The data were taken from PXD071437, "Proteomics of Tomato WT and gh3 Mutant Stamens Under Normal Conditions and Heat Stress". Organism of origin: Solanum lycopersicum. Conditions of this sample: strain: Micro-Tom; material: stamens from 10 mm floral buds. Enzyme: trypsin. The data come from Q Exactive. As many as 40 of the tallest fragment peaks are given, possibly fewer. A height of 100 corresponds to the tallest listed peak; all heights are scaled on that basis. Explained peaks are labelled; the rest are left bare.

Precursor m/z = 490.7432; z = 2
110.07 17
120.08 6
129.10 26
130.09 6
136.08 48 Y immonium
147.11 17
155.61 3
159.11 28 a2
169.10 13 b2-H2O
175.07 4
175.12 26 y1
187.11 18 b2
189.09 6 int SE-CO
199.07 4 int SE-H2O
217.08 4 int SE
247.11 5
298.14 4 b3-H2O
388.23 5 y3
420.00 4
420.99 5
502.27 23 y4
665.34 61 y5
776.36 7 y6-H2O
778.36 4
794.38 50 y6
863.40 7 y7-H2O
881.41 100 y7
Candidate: VSEYNNVR (99%)
PTMs: none
Monoisotopic mass: 979.4723 Da
Error: -0.5 ppm
Backbone bonds with an ion: 6 of 7
Protein: V-type proton ATPase subunit C (LOC101251661, A0A3Q7FN07)
Residues: 142-149
Taxon: Solanum lycopersicum
Order not fixed by the main ion series: N6-V7